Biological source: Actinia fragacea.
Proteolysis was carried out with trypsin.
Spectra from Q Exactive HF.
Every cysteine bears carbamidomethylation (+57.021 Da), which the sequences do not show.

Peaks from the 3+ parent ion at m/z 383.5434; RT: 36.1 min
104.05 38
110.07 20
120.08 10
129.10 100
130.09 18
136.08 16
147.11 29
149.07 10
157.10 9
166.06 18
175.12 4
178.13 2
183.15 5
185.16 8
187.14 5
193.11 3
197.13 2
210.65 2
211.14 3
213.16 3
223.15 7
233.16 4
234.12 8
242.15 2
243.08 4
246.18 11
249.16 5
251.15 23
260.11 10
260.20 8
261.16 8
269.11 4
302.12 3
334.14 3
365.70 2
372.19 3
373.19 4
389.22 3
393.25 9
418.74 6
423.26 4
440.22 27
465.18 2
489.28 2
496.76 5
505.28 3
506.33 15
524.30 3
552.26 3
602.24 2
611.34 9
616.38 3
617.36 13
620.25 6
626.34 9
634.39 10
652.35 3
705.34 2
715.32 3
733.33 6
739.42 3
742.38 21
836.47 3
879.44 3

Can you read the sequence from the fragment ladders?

Since the precursor at m/z 383.5434 has charge 3+, its neutral mass is 1147.608 Da.

The y series goes from the C-terminus, and its starting value is water plus a proton (19.018):
y1 147.11: +128.09 = K
y2 260.20: +113.09 = L/I
y3 423.26: +163.06 = Y
y4 524.30: +101.04 = T
y5 611.34: +87.04 = S
y6 742.38: +131.04 = M
y7 879.44: +137.06 = H
MH+ minus the last y ion: 269.18 = a gap (could be L/I + R, in either order)

These steps get as far as [269.18 Da]HMSTYLK, leaving the gaps open. Each L may be isoleucine.

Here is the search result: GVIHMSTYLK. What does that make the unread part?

The gap of 269.18 is GVI, calculated 269.174.
Calculated mass 1147.606 Da; observed 1147.608 Da.

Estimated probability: 0.99
Ion assignments: 104.05 imm. M, 110.07 imm. H, 129.10 a2, 130.09 y1-NH3, 136.08 imm. Y, 147.11 y1, 157.10 b2, 185.16 int(VI-CO), 213.16 int(VI), 223.15 int(IH-CO), 251.15 int(IH), 260.20 y2, 269.11 int(HM), 423.26 y3, 440.22 y7 2+, 496.76 y8 2+, 524.30 y4, 611.34 y5, 742.38 y6, 879.44 y7